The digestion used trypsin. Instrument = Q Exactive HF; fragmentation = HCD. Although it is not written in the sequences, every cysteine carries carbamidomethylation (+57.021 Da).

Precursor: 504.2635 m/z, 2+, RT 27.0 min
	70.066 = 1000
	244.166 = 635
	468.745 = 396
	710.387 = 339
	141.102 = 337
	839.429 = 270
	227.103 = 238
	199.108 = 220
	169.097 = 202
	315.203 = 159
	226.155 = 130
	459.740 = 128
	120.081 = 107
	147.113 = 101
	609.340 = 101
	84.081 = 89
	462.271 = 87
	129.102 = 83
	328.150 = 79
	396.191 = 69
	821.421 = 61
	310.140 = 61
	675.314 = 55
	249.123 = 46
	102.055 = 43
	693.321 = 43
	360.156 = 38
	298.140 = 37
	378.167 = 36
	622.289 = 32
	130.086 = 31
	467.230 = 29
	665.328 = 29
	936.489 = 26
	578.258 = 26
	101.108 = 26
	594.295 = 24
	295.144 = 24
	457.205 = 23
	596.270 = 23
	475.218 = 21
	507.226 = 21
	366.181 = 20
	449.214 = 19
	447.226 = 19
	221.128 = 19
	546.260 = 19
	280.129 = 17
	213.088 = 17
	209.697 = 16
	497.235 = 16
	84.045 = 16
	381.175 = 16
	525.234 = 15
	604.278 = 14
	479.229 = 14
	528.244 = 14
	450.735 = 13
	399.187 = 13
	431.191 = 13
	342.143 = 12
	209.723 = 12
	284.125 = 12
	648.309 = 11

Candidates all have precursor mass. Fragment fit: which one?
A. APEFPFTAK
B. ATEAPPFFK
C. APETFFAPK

Choice C, APETFFAPK. b and y ion matches: 7 for A, 3 for B and 14 for C.

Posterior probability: 0.99
Fragment annotation:
imm(P) 70.066
y2 244.166
y8^2+ 468.745
y6 710.387
a2 141.102
y7 839.429
int PE 227.103
int PE-CO 199.108
b2 169.097
y3 315.203
y2-H2O 226.155
y8-H2O^2+ 459.740
imm(F) 120.081
y1 147.113
y5 609.340
imm(K-NH3) 84.081
y4 462.271
y1-H2O 129.102
int PET 328.150
int TFF 396.191
y7-H2O 821.421
int PET-H2O 310.140
b6-H2O 675.314
int TF 249.123
imm(E) 102.055
b6 693.321
int ETF-H2O 360.156
b3 298.140
int ETF 378.167
int PETFF 622.289
y1-NH3 130.086
int TFFA 467.230
a6 665.328
y8 936.489
imm(K) 101.108
int FF 295.144
int PETF 475.218
int FFA 366.181
int TF-CO 221.128
b5 546.260
b3-H2O 280.129
imm(E-H2O) 84.045
b4-H2O 381.175
int ETFF 525.234
b5-H2O 528.244
b4 399.187